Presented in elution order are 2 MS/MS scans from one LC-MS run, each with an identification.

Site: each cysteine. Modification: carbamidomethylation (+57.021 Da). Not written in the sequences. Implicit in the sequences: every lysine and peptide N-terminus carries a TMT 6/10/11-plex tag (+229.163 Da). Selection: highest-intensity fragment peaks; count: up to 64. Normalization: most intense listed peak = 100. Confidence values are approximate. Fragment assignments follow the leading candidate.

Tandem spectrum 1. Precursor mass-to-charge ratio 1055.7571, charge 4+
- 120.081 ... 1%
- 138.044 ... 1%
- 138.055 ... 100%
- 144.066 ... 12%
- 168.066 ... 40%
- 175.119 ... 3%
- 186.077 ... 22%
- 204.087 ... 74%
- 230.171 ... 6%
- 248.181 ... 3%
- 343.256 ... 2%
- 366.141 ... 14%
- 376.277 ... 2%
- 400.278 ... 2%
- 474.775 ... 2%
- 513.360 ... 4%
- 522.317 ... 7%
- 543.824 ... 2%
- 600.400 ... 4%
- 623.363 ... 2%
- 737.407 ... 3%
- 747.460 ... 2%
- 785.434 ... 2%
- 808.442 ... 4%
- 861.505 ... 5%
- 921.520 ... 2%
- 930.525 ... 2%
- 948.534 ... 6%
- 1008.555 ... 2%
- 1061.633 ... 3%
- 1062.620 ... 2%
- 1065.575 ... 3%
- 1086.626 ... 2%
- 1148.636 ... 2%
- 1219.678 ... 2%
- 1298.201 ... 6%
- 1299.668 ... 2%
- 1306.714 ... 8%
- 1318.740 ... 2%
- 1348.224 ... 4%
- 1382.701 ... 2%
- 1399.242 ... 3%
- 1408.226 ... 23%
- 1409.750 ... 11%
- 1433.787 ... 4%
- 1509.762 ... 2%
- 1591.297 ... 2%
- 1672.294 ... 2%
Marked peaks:
mz,ion
120.081,immonium F
138.055,ox HexNAc fragment
144.066,ox HexNAc fragment
168.066,ox HexNAc-2H2O
175.119,y1
186.077,ox HexNAc-H2O
204.087,ox HexNAc
230.171,cleaved tag
343.256,b1
366.141,ox HexHexNAc
400.278,b2
513.360,b3
522.317,y4
600.400,b4
623.363,y5
737.407,y6
747.460,b5
808.442,y7
861.505,b6
921.520,y8
930.525,b7-H2O
948.534,b7
1008.555,y9
1061.633,b8
1065.575,y10
1148.636,b9
1219.678,b10
1306.714,Y0²⁺
1318.740,b11
1408.226,Y1²⁺
1433.787,b12
1509.762,Y2²⁺
Peptide call: LGLSFNSISAVDNGSLANTPHLR with an N-glycan of about 1607 Da, composition not settled, taking the precursor as the M+1 isotope peak - 90%

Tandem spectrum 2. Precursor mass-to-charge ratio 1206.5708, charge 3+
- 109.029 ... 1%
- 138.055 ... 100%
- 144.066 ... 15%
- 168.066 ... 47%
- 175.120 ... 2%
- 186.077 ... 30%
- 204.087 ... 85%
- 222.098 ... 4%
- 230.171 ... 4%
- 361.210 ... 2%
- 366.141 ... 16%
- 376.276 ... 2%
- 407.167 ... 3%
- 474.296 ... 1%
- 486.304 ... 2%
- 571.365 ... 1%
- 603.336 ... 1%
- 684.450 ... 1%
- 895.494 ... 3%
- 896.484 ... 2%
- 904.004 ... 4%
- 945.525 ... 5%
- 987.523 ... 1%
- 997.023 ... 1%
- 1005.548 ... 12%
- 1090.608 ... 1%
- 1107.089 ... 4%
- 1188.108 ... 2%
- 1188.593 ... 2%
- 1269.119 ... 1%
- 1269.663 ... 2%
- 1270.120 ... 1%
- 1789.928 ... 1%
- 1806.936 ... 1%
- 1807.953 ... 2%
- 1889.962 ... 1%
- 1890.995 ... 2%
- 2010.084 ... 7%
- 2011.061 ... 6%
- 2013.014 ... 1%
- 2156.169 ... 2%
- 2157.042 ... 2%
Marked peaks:
mz,ion
138.055,ox HexNAc fragment
144.066,ox HexNAc fragment
168.066,ox HexNAc-2H2O
175.120,y1
186.077,ox HexNAc-H2O
204.087,ox HexNAc
230.171,cleaved tag
361.210,b1
366.141,ox HexHexNAc
474.296,b2
486.304,y4
603.336,b3
904.004,Y0²⁺
1005.548,Y1²⁺
1107.089,Y2²⁺
1188.108,Y3²⁺
1269.119,Y4²⁺
2010.084,Y1
Peptide call: MIENGSLSFLPTLR with an N-glycan of about 1810 Da, composition not settled, taking the precursor as the M+1 isotope peak - 90%

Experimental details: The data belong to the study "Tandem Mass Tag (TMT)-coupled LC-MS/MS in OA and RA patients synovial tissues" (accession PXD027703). This one is from Homo sapiens. Recorded for this sample: run type: fraction series; material: synovial tissue; mixed groups: rheumatoid arthritis pools and osteoarthritis pools; extract: high pH reversed-phase peptide fraction. Protease used: trypsin. How were the spectra acquired? On Q Exactive, using HCD.